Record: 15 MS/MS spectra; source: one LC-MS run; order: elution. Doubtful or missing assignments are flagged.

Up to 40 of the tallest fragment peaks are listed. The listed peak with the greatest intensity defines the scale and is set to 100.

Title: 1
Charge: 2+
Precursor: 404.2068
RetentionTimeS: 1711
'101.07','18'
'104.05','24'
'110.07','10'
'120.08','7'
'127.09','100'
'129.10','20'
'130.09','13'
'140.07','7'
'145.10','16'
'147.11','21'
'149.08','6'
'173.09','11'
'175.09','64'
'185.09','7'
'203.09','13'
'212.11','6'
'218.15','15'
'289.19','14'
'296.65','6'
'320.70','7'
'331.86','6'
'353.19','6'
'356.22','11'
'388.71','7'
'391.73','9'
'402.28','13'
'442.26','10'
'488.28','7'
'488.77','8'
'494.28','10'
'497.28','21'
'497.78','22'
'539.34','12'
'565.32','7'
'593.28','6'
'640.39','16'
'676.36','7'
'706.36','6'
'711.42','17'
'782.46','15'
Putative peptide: MDETLAK
Reliability: 90%
Theoretical neutral mass: 806.3844 Da; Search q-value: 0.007
Ion assignments: y1 +K 147.11; y2 +A 218.15; y6 676.36; y1-NH3 130.09; imm. M 104.05

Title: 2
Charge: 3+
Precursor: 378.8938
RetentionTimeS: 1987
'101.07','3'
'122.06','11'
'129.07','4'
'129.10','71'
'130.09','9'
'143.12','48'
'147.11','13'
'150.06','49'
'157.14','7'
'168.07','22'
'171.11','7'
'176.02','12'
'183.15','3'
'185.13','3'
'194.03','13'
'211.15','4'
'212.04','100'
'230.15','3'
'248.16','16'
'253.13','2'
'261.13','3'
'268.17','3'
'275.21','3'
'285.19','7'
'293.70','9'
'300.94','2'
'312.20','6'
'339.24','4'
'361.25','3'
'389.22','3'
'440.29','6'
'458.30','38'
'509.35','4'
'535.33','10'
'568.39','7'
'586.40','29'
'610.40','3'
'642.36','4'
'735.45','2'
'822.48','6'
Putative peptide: AGAISSIPYKK
Reliability: 90%
Theoretical neutral mass: 1133.6445 Da; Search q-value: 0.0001
Ion assignments: y1 +K 147.11; y2 +K 275.21; y4 +PY 535.33; y4²⁺ 268.17; y6 +SI 735.45; y7 +S 822.48; b2 +AG 129.07; y1-H2O 129.10; y1-NH3 130.09; a2 101.07

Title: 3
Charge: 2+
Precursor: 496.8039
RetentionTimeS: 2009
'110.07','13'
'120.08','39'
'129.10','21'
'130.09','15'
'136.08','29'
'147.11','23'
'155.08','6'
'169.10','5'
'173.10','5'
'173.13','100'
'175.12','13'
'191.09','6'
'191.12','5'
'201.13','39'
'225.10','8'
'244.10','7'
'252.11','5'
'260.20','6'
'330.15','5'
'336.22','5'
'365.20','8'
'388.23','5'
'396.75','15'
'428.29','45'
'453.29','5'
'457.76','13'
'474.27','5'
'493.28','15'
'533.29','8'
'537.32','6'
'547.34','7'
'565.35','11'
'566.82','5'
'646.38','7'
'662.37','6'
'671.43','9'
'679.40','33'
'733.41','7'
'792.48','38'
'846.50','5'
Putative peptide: SLINHPAIK
Reliability: 99%
Theoretical neutral mass: 991.5815 Da; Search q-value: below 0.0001
Ion assignments: y1 +K 147.11; y2 +I 260.20; y4 +PA 428.29; y5 +H 565.35; y6 +N 679.40; y7 +I 792.48; y7²⁺ 396.75; b2 +SL 201.13; b6 662.37; b7 +A 733.41; b8 +I 846.50; y1-H2O 129.10; y1-NH3 130.09; y7-NH3²⁺ 388.23; a2 173.13; int PA 169.10; int NH 252.11; int INH 365.20; imm. H 110.07

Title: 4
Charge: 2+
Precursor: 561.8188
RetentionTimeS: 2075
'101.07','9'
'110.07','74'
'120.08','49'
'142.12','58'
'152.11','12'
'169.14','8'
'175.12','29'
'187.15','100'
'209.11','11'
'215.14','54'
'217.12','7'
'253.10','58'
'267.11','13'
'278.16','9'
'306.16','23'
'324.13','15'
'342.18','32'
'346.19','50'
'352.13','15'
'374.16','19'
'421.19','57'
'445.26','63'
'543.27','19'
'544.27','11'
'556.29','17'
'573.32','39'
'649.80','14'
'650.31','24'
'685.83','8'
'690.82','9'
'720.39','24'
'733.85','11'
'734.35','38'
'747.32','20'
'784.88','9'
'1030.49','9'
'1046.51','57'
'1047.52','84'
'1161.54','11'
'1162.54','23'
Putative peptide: HELTPAEVVK
Reliability: 60%
Lower-ranked matches: something unlisted (confidence 40%)
Ion assignments: b2 +HE 267.11; imm. H 110.07

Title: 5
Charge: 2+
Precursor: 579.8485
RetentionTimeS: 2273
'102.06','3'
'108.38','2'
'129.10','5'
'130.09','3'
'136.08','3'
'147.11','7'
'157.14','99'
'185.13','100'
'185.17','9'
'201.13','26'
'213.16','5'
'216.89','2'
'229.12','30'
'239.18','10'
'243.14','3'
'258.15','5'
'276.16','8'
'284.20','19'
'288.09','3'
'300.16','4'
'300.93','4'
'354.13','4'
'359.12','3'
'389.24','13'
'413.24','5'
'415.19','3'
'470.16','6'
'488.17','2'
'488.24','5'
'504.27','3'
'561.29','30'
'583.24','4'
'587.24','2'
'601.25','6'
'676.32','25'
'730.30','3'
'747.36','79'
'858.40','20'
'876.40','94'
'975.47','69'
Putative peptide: KDVLVQSLEK
Reliability: 90%
Theoretical neutral mass: 1157.6656 Da; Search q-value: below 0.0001
Ion assignments: y1 +K 147.11; y2 +E 276.16; y3 +L 389.24; y1-H2O 129.10; y1-NH3 130.09; y2-H2O 258.15; imm. E 102.06

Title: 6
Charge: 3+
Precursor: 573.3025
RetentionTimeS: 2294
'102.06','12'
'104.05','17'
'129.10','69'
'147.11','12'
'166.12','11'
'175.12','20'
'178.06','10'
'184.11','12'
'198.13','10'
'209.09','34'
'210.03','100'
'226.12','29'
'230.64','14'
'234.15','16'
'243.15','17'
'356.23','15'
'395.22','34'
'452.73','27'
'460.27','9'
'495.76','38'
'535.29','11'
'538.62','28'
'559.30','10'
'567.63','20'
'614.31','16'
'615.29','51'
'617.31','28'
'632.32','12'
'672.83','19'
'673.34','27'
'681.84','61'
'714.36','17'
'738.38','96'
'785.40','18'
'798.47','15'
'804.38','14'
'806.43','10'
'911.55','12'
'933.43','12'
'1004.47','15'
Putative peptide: NKLETIDDITDERR
Reliability: 99%
Theoretical neutral mass: 1716.8642 Da; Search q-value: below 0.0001
Ion assignments: y1 +R 175.12; y2²⁺ +R 166.12; y3 +E 460.27; y3²⁺ 230.64; y6²⁺ +ITD 395.22; y7²⁺ +D 452.73; y10²⁺ +TID 617.31; y11²⁺ +E 681.84; y12²⁺ +L 738.38; y13³⁺ +K 535.29; b2 +NK 243.15; b3 +L 356.23; y11-H2O²⁺ 672.83; b2-NH3 226.12; prec-NH3³⁺ 567.63; imm. E 102.06; y11-H2O²⁺ isotope 673.34

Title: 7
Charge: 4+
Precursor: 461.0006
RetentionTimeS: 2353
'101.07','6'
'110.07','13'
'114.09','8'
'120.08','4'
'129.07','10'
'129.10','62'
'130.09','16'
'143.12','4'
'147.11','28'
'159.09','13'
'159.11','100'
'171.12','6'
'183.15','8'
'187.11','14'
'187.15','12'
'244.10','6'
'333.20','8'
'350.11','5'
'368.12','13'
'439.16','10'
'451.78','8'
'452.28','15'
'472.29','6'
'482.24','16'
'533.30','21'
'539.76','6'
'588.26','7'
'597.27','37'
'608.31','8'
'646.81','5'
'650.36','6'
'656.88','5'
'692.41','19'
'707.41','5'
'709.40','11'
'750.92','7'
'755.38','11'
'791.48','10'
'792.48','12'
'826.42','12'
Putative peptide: AGDPSTHLIGYRPDTIK
Reliability: 90%
Theoretical neutral mass: 1839.9479 Da; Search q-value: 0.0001
Ion assignments: y1 +K 147.11; y11²⁺ 656.88; y12²⁺ +T 707.41; y13²⁺ +S 750.92; y14³⁺ +P 533.30; b2 +AG 129.07; b3 +D 244.10; y1-H2O 129.10; y1-NH3 130.09; a2 101.07; imm. H 110.07

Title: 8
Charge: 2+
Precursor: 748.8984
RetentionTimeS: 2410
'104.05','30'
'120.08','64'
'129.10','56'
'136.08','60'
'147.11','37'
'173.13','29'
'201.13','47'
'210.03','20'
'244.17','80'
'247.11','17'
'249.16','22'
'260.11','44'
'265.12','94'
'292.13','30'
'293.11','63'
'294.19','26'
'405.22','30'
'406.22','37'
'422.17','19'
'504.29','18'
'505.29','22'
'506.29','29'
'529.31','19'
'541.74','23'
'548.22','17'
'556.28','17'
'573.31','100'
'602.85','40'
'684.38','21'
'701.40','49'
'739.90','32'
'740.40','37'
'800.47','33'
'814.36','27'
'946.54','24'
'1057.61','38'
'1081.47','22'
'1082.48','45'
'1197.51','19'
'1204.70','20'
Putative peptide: EYFGSLVKPTNNK
Reliability: 99%
Theoretical neutral mass: 1495.7671 Da; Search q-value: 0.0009
Ion assignments: y1 +K 147.11; y5 573.31; y6 +K 701.40; y7 +V 800.47; y10 +GSL 1057.61; y10²⁺ 529.31; y11²⁺ +F 602.85; y12²⁺ +Y 684.38; b2 +EY 293.11; y1-H2O 129.10; y5-NH3 556.28; b3-H2O 422.17; a2 265.12; prec-H2O²⁺ 739.90; int SL-CO 173.13; int SL 201.13; int FGS 292.13; int FGSL 405.22; imm. F 120.08; imm. Y 136.08; prec-H2O²⁺ isotope 740.40

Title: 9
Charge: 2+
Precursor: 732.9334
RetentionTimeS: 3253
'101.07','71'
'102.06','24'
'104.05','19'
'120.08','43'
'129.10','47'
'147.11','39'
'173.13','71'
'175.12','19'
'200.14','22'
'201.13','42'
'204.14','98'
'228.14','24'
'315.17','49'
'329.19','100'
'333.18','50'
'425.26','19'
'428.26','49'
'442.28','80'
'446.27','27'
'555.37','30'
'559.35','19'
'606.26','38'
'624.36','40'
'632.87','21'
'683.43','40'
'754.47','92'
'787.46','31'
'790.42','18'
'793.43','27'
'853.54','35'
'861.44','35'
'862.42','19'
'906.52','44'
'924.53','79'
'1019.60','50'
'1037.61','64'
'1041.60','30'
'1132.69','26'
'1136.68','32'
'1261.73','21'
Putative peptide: SLQVLHDILIEGK
Reliability: 99%
Theoretical neutral mass: 1463.8348 Da; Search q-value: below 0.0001
Ion assignments: y1 +K 147.11; y2 +G 204.14; y3 +E 333.18; y4 +I 446.27; y5 +L 559.35; y7 +DI 787.46; y8 +H 924.53; y9 +L 1037.61; y10 +V 1136.68; y11²⁺ +Q 632.87; b2 +SL 201.13; b3 +Q 329.19; b4 +V 428.26; b7 +LHD 793.43; b8 +I 906.52; b9 +L 1019.60; b10 +I 1132.69; b11 +E 1261.73; y1-H2O 129.10; y3-H2O 315.17; y11-NH3²⁺ 624.36; a2 173.13; int QV-CO 200.14; int QV 228.14; imm. Q 101.07; imm. E 102.06
Probable second peptide in the scan: TPEM[Oxidation]HADNLEGMVAQIPGIR/3 at m/z 732.37, with y1 175.12; y4 442.28; y5 555.37; y6 683.43; y7 754.47; y8 853.54; y10 1041.60

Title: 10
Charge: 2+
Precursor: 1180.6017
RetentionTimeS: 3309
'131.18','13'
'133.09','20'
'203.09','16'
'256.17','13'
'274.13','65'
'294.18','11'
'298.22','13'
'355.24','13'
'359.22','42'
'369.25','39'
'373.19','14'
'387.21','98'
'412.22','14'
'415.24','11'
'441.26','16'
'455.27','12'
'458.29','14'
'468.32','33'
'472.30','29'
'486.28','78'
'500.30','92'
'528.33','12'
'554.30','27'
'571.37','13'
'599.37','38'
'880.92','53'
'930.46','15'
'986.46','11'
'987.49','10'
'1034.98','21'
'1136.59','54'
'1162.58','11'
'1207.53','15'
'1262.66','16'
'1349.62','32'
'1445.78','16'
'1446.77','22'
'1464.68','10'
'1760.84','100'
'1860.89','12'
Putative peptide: MAAILVPSLNPHESDETPYFK isolated at M+1
Reliability: 90%
Theoretical neutral mass: 2358.1566 Da
Ion assignments: y2 +FK 294.18; y4 +PY 554.30; y8 986.46; y11 +PHE 1349.62; y15 1760.84; y15²⁺ 880.92; y16²⁺ +V 930.46; b2 +MA 203.09; b3 +A 274.13; b4 +I 387.21; b5 +L 500.30; b6 +V 599.37; a4 359.22; a5 472.30; a6 571.37; int AAI 256.17; int AIL 298.22; int AAIL 369.25; int PSLN 412.22

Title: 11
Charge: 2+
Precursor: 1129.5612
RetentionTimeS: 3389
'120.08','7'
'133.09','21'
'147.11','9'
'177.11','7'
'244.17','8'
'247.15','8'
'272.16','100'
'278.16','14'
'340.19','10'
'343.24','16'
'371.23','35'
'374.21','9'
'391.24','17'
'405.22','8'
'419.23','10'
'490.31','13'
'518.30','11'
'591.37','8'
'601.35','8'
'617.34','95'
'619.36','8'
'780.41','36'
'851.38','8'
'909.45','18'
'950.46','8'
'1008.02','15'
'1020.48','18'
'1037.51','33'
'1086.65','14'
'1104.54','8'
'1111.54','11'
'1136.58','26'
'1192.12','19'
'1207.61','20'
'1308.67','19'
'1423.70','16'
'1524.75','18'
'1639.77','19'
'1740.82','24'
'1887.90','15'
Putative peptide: TGIVFTDTDTAVQEYPELMK
Reliability: 99%
Theoretical neutral mass: 2257.0824 Da; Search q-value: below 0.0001
Ion assignments: y1 +K 147.11; y2 +M 278.16; y3 +L 391.24; y5 +PE 617.34; y6 +Y 780.41; y7 +E 909.45; y8 +Q 1037.51; y9 +V 1136.58; y10 +A 1207.61; y11 +T 1308.67; y12 +D 1423.70; y13 +T 1524.75; y14 +D 1639.77; y15 +T 1740.82; y16 +F 1887.90; b3 +TGI 272.16; b4 +V 371.23; b5 +F 518.30; b6 +T 619.36; b9 +DTD 950.46; y3-NH3 374.21; y8-NH3 1020.48; b6-H2O 601.35; a3 244.17; a4 343.24; a5 490.31; int VF 247.15; int PEL 340.19; imm. F 120.08

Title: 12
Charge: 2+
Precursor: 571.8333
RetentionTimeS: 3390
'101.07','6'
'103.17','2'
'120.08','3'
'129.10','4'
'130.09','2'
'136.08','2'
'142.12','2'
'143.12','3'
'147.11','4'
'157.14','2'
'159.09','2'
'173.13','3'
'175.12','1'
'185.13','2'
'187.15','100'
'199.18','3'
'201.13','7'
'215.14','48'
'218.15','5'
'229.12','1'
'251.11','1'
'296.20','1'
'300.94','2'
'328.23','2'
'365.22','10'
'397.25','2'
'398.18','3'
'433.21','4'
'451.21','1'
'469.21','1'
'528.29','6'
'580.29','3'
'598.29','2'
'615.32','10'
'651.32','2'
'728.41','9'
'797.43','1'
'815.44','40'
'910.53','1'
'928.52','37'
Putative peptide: TLISLSYFAK
Reliability: 99%
Theoretical neutral mass: 1141.6383 Da; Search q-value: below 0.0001
Ion assignments: y1 +K 147.11; y2 +A 218.15; y3 +F 365.22; y4 +Y 528.29; y5 +S 615.32; y6 +L 728.41; y7 +S 815.44; y8 +I 928.52; b2 +TL 215.14; b3 +I 328.23; y1-H2O 129.10; y1-NH3 130.09; y2-NH3 201.13; y5-NH3 598.29; y7-H2O 797.43; b4-H2O 397.25; a2 187.15; int SY 251.11; int SYF 398.18; int SYFA 469.21; imm. F 120.08; imm. Y 136.08

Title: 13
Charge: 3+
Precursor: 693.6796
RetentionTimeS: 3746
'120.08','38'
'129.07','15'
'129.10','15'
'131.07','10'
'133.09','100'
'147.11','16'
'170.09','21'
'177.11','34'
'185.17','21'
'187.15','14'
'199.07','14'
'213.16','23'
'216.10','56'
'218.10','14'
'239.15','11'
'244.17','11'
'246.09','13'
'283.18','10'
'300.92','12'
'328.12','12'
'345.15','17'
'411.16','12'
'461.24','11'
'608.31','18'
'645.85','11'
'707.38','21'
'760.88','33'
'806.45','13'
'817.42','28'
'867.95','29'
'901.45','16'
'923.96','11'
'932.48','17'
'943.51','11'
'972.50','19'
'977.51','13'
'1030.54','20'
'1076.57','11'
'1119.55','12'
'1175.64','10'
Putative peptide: TNETLDDFLSHVVFANEK
Reliability: 99%
Theoretical neutral mass: 2077.9956 Da; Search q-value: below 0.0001
Ion assignments: y1 +K 147.11; y4 +ANE 461.24; y5 +F 608.31; y6 +V 707.38; y7 +V 806.45; y8 +H 943.51; y9 +S 1030.54; y11²⁺ +FL 645.85; y13²⁺ +DD 760.88; y14²⁺ +L 817.42; y15²⁺ +T 867.95; y16²⁺ +E 932.48; b2 +TN 216.10; b3 +E 345.15; y1-H2O 129.10; y16-NH3²⁺ 923.96; b2-NH3 199.07; b3-NH3 328.12; imm. F 120.08

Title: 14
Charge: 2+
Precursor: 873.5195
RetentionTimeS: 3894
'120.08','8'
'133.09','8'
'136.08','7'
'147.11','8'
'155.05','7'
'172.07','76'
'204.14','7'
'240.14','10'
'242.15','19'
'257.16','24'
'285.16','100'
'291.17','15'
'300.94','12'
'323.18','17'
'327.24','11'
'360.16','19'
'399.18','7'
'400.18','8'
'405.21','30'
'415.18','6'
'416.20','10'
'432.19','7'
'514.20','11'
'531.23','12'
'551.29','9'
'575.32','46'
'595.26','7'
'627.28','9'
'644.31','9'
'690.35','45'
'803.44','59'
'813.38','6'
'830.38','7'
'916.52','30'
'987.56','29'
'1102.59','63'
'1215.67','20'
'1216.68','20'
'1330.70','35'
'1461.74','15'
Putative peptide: IAGLM[Oxidation]ASAIISDTLLLK
Reliability: 60%
Lower-ranked matches: something unlisted (confidence 40%)
Ion assignments: y1 +K 147.11; b3 +IAG 242.15

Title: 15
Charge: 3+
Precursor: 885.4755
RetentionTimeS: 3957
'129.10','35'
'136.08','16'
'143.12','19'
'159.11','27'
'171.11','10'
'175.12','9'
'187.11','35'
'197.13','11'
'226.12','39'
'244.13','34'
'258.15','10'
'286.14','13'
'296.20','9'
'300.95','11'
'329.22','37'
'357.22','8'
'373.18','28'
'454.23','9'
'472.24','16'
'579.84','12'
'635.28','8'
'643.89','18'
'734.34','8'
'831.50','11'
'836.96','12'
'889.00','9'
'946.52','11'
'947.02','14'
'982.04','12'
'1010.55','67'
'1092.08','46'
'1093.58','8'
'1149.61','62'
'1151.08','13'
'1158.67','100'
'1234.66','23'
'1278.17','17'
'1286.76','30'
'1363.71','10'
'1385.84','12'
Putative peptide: VSGLDYGADDYLVKPFAIEELLAR
Reliability: 99%
Theoretical neutral mass: 2653.3639 Da; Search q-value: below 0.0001
Ion assignments: y1 +R 175.12; y10 1158.67; y10²⁺ 579.84; y11 +K 1286.76; y11²⁺ 643.89; y12 +V 1385.84; y14²⁺ +YL 831.50; y15²⁺ +D 889.00; y16²⁺ +D 946.52; y17²⁺ +A 982.04; y18²⁺ +G 1010.55; y19²⁺ +Y 1092.08; y20²⁺ +D 1149.61; y22²⁺ +GL 1234.66; y23²⁺ +S 1278.17; b2 +VS 187.11; b3 +G 244.13; b4 +L 357.22; b5 +D 472.24; b3-H2O 226.12; b5-H2O 454.23; a2 159.11; a4 329.22; int GL-CO 143.12; int GL 171.11; int SGL 258.15; int GLD 286.14; int SGLD 373.18; imm. Y 136.08

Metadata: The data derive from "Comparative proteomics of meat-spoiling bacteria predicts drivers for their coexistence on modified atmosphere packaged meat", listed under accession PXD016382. Recorded for this sample: material: bacterial cells; medium: meat simulation medium; time: exponential growth phase. The digest was prepared with trypsin. Which instrument and fragmentation? Q Exactive HF-X and HCD.